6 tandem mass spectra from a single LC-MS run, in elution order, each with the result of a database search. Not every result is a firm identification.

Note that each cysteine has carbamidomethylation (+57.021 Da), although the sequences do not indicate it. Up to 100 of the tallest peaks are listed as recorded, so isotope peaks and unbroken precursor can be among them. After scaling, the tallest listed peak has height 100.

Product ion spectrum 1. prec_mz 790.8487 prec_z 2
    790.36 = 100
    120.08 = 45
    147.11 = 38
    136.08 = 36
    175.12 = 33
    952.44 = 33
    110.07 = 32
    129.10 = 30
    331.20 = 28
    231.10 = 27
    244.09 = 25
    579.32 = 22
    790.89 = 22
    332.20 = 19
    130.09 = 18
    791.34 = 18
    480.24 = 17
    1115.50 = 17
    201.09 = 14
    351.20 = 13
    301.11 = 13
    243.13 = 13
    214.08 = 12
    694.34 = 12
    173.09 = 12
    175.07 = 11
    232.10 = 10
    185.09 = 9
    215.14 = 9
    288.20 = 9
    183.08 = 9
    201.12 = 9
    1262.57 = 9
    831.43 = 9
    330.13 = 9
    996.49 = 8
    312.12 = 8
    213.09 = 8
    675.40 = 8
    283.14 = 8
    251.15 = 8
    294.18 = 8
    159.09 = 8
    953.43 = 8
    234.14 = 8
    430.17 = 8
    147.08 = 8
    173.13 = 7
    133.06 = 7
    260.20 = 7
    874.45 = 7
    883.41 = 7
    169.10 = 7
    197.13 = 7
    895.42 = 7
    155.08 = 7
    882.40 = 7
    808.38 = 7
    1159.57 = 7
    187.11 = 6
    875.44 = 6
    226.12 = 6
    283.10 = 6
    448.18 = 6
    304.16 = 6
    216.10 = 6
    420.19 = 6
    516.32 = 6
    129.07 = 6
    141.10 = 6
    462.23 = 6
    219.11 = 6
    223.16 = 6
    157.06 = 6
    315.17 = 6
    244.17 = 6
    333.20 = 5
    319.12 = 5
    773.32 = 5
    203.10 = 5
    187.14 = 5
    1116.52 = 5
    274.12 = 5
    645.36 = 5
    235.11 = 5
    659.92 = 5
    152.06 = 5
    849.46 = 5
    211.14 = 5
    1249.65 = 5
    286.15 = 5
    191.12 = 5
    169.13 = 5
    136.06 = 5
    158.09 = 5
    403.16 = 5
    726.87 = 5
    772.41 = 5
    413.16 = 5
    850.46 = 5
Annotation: y1 +K = 147.11; y2 +F = 294.18; y3 +G = 351.20; y4 +E = 480.24; y5 +V = 579.32; y6 +N[+0.9840] = 694.34; y7 +N = 808.38; y8 +S = 895.42; y9 +G = 952.44; y10 +Y = 1115.50; y11 +F = 1262.57; b2 +SS = 175.07; b3 +G = 232.10; b4 +S = 319.12; y1-H2O = 129.10; y1-NH3 = 130.09; y4-H2O = 462.23; b2-H2O = 157.06; b3-H2O = 214.08; b4-H2O = 301.11; b5-H2O = 448.18; a2 = 147.08; imm(F) = 120.08; imm(Y) = 136.08
ID: SSGSFYGSNN[+0.9840]VEGFK, fairly confident
Formula: C69H97N17O26
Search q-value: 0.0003
Measured neutral mass: 1579.683 Da

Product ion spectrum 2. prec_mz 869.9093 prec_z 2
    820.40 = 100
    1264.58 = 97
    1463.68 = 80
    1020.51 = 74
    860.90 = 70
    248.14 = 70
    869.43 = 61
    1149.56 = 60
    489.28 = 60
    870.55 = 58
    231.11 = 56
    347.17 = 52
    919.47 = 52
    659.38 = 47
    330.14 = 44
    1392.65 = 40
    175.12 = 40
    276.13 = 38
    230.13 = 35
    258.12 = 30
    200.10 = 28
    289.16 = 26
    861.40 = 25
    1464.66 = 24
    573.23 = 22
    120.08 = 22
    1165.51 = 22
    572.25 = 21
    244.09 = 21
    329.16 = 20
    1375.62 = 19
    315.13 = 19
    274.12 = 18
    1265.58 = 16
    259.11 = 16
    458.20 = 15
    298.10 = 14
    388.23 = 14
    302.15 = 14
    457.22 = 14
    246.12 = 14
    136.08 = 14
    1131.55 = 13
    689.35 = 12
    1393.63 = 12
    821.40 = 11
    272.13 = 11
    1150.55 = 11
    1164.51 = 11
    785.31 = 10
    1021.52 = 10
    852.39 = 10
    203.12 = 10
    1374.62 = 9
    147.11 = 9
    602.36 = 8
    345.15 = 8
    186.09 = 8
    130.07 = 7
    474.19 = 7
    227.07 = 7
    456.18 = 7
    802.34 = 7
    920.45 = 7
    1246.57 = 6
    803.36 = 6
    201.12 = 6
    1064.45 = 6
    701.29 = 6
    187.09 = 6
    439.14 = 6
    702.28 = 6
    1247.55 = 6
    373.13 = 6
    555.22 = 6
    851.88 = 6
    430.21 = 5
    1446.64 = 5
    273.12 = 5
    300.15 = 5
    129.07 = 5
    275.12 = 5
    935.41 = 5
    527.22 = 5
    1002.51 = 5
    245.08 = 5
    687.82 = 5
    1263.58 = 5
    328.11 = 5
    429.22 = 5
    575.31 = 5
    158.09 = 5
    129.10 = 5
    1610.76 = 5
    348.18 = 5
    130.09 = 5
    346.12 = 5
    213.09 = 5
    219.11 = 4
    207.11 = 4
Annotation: none made
ID: unassigned
Measured neutral mass: 1737.804 Da

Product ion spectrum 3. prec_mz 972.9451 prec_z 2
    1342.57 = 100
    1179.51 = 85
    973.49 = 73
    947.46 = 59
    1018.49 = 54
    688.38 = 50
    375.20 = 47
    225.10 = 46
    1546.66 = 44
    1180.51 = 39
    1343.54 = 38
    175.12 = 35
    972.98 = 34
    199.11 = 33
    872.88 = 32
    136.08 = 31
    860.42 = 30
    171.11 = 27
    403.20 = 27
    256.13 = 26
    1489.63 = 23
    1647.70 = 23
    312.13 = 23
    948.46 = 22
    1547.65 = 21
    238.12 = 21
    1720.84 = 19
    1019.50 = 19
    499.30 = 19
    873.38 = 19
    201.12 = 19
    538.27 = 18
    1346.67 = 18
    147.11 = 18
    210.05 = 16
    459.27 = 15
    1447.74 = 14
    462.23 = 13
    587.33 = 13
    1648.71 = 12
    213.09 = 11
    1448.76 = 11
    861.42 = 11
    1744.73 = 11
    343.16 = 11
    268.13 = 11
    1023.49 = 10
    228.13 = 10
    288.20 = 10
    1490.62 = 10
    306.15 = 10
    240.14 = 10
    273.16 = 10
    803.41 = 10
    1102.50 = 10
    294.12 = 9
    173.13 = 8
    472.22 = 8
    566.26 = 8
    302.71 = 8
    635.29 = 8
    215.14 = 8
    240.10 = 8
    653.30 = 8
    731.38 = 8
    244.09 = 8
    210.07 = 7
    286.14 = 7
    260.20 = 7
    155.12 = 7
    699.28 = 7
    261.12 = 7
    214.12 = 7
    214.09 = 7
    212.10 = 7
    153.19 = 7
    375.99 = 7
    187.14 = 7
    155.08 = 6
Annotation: none made
ID: no confident match
Measured neutral mass: 1943.876 Da

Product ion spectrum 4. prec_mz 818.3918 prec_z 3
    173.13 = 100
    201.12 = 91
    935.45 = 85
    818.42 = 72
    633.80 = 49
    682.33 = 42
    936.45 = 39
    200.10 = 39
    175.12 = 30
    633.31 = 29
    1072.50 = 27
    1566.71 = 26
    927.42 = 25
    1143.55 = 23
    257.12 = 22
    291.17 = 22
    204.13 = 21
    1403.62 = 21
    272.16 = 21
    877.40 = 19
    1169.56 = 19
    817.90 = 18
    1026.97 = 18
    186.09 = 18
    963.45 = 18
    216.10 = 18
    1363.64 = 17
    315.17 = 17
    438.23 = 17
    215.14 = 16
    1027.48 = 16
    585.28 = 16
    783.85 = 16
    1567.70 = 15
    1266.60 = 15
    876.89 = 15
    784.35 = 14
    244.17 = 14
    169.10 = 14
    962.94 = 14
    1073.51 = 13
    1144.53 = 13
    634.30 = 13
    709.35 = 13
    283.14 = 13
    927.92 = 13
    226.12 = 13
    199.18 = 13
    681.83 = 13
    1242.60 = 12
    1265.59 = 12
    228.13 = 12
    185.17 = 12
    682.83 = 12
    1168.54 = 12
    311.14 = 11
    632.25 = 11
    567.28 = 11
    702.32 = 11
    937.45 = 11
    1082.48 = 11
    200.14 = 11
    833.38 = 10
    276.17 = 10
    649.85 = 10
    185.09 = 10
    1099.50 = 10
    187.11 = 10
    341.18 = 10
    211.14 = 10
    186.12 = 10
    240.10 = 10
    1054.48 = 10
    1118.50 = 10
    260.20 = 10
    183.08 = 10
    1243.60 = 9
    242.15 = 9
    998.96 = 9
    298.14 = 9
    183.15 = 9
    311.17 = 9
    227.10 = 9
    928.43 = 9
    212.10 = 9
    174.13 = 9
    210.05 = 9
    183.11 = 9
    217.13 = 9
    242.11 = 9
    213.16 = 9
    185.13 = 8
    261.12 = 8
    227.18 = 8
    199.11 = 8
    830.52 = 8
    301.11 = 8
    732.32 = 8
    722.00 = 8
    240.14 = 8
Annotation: y10 = 1266.60; y10^2 = 633.80; y13 +GNE = 1566.71; y13^2 = 783.85; y14^2 +W = 876.89; y20^2 = 1169.56; b3 +NSL = 315.17; b3-NH3 = 298.14; b11-H2O = 1168.54; y13^2 isotope = 784.35; y14^2 isotope = 877.40; y13 isotope = 1567.70
ID: NSLINSAWGNEEREGKM[+15.9949]PFEK with an M+1 precursor, doubtful
Measured neutral mass: 2452.154 Da (M+1 peak)

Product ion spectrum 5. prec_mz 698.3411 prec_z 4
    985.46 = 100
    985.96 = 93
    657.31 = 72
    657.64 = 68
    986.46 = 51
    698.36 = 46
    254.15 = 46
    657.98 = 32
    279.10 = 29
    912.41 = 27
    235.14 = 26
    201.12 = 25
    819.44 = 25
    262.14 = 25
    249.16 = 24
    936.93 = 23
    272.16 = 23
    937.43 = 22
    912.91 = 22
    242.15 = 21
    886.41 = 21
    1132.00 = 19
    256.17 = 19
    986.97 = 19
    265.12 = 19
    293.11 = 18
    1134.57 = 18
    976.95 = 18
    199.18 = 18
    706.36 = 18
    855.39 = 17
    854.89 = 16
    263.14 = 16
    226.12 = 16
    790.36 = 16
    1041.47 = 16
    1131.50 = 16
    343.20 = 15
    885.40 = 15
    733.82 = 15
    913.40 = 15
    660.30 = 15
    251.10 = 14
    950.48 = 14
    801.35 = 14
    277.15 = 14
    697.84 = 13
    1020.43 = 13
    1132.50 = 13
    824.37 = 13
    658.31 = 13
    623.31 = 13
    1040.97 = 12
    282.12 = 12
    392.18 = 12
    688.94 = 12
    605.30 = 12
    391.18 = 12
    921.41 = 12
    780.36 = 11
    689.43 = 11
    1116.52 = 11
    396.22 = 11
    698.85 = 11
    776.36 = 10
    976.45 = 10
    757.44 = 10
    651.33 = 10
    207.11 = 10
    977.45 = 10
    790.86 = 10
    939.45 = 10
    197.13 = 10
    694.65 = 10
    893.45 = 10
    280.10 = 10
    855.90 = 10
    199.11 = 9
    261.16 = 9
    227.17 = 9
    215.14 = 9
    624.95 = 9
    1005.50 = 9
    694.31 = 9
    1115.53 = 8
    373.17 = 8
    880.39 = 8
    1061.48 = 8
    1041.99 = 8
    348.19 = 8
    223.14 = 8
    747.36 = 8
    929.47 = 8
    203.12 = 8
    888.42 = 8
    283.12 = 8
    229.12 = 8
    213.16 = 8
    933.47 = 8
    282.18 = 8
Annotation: y2 +DK = 262.14; y3 +E = 391.18; y5 +FL = 651.33; y6 +E = 780.36; y7 +I = 893.45; y8 +G = 950.48; y13^2 = 824.37; y14^2 +Q = 888.42; y15^2 +P = 936.93; y15^3 = 624.95; y16^2 +P = 985.46; y16^3 = 657.31; y18^2 +YE = 1131.50; b3 +ATV = 272.16; b4 +A = 343.20; b8 = 819.44; y3-H2O = 373.17; y8-NH3 = 933.47; y16-H2O^2 = 976.45; y16-NH3^2 = 976.95; y17-H2O^2 = 1040.97; b3-H2O = 254.15; b5-H2O = 396.22; b17-H2O^2 = 939.45; int. VAA = 242.15; int. AAI = 256.17; int. AIY = 348.19; int. PPQHCR = 776.36; y16^3 isotope = 657.64; y16^3 2nd isotope = 657.98; y16^3 3rd isotope = 658.31; y15^2 isotope = 937.43; y16-NH3^2 isotope = 977.45; y16^2 isotope = 985.96; y16^2 2nd isotope = 986.46; y16^2 3rd isotope = 986.97; y17-H2O^2 isotope = 1041.47; y18^2 isotope = 1132.00; y18^2 2nd isotope = 1132.50
ID: ATVAAIYEPPQHCREDGIEFLEDK with an M+2 precursor, confident
Formula: C122H186N32O41S
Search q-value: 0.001
Measured neutral mass: 2789.335 Da (M+2 peak)

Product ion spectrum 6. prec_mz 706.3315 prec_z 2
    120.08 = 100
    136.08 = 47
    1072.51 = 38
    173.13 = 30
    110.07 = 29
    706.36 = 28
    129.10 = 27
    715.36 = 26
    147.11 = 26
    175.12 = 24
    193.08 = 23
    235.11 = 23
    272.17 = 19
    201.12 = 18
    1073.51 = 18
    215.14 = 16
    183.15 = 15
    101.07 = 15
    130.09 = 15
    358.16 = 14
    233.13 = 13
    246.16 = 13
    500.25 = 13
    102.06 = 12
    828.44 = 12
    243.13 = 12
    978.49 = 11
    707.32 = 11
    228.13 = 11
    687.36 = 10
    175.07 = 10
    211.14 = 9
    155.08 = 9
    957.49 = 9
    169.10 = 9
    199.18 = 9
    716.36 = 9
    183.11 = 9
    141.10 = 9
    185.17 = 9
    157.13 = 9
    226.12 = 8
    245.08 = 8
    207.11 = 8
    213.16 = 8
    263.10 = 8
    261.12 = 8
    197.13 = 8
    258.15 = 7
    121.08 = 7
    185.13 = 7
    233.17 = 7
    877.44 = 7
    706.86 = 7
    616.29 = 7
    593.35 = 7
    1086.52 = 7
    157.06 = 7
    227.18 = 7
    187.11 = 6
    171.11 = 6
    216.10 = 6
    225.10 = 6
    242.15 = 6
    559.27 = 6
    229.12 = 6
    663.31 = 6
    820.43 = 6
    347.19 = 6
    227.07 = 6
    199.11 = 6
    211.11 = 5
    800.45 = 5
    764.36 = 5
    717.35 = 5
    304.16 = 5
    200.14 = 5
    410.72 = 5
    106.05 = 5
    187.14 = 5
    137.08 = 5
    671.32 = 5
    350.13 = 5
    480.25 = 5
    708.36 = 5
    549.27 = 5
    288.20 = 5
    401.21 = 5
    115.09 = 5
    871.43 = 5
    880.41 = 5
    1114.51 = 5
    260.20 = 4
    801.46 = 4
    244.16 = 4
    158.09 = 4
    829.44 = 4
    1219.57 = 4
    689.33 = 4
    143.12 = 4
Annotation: y1 +S = 106.05; y2 +S = 193.08; b4 = 559.27; b5 +G = 616.29; b6 +V = 715.36; b7 +L = 828.44; b8 +E = 957.49; b9 +D = 1072.51; b10 +F = 1219.57; y2-H2O = 175.07; a6 = 687.36; a7 = 800.45; int. DFS = 350.13; int. LED = 358.16; imm(E) = 102.06; imm(F) = 120.08; imm(F) isotope = 121.08; b6 isotope = 716.36; b6 2nd isotope = 717.35; b7 isotope = 829.44; b9 isotope = 1073.51
ID: CRQ[+0.9840]LGVLEDFSS, fairly confident
Formula: C59H94N16O22S
Measured neutral mass: 1410.648 Da

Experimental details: Species in the dataset: Caenorhabditis elegans and Homo sapiens. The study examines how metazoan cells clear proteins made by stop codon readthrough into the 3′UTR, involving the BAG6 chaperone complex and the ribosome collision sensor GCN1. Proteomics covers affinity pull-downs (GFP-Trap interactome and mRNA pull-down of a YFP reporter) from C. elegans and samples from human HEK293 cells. Digest: trypsin. Recorded with HCD fragmentation (instrument: Q Exactive HF).